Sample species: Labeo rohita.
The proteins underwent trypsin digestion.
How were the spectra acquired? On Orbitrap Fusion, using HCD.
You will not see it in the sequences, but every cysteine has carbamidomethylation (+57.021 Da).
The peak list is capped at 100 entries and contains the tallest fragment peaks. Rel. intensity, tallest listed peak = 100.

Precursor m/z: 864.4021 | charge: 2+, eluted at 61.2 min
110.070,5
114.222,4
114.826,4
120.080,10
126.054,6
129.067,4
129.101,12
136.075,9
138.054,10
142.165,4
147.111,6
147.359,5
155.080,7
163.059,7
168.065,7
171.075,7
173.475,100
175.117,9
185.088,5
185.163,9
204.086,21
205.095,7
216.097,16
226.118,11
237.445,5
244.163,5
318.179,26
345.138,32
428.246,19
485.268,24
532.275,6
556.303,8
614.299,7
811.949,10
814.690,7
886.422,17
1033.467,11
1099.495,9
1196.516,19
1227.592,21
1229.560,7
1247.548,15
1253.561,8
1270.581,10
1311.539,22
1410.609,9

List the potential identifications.
* FGIVDYM(+15.99)SDQAGPPSK | 99%

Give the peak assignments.
120.08,immonium F
129.10,y1-H2O
136.08,immonium Y
147.11,y1
205.10,b2
226.12,int AGP
318.18,b3
428.25,y4
485.27,y5
532.28,b5
556.30,y6
886.42,y9
1196.52,y11
1247.55,y12-CH4SO
1311.54,y12
1410.61,y13